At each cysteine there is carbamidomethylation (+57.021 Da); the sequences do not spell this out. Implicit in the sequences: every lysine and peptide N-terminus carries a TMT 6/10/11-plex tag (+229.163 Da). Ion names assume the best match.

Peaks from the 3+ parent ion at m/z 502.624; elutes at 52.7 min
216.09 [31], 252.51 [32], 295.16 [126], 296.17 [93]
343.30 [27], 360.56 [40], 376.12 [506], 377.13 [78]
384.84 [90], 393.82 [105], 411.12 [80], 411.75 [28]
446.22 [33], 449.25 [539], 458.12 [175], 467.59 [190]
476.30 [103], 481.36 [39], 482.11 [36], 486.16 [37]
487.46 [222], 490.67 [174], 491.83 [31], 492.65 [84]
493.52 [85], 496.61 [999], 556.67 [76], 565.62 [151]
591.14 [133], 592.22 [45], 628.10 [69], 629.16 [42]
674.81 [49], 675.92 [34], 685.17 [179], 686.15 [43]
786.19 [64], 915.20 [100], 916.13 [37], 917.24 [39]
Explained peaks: y1 376.12 | y2++ 252.51 | y3 591.14 | y4++ 360.56 | y5++ 411.12 | b5 685.17 | b6 786.19 | b6++ 393.82 | b7 915.20 | b7++ 458.12 | y2-H2O 486.16 | b7-H2O++ 449.25 | b8-H2O++ 492.65 | b9-H2O++ 556.67 | precursor-H2O+++ 496.61 | y1 M+1 377.13 | y3 M+1 592.22 | b5 M+1 686.15 | b7 M+1 916.13
Plausible peptides:
1) EIGGVTESQK (prob. 98%)
PTMs: only the fixed ones; Intensity explained: 66%; Backbone bonds with an ion: 5 of 9; Protein: Protein piccolo (Pclo, Q9QYX7); Taxon: Mus musculus; Order not fixed by the main ion series: E1-V5

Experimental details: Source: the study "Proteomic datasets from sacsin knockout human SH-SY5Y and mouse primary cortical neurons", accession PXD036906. This sample is of Mus musculus origin. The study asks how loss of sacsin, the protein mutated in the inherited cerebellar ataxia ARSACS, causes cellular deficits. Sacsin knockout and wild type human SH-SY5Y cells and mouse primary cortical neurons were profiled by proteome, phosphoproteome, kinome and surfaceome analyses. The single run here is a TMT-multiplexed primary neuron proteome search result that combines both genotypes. Digestion: trypsin. Precursor fragmentation: CID. MS2 resolution: low (0.5 m/z tolerance).